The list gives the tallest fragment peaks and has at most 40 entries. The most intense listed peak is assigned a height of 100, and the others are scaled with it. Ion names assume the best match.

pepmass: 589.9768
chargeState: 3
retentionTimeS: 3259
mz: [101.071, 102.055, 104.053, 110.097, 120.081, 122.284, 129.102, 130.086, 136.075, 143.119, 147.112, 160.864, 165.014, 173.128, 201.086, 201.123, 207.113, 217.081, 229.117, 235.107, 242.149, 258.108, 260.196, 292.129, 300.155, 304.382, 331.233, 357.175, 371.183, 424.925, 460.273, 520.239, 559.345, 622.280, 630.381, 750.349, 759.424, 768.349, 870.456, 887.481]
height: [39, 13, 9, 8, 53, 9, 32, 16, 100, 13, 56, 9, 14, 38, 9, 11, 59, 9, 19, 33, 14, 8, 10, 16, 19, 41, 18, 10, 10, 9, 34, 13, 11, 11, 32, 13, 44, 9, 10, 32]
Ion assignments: 147.112 = y1, 260.196 = y2, 331.233 = y3, 460.273 = y4, 559.345 = y5, 630.381 = y6, 759.424 = y7, 887.481 = y8, 235.107 = b2, 292.129 = b3, 520.239 = b5, 768.349 = b7, 129.102 = y1-H2O, 130.086 = y1-NH3, 870.456 = y8-NH3, 750.349 = b7-H2O, 207.113 = a2, 201.086 = internal-EA, 201.123 = internal-LD-CO, 229.117 = internal-LD, 242.149 = internal-IQ, 258.108 = internal-QE, 300.155 = internal-EAV, 357.175 = internal-AGLD, 101.071 = imm(Q), 102.055 = imm(E), 120.081 = imm(F), 136.075 = imm(Y)
Best hit: YAGLDFTIQEAVEAIK
Chance of being right: 99%
Modified residues: none; Formula: C81H126N18O26; Theoretical neutral mass: 1766.9091 Da; Precursor mass error: -0.3 ppm; Bonds covered: 12 of 15; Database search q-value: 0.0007; Precursor neutral mass: 1766.909 Da

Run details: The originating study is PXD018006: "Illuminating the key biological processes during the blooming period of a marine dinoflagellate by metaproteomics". The sample analysed here came from Prorocentrum donghaiense. Digestion was done with trypsin. Instrument used: Q Exactive HF. Fragmentation used: HCD.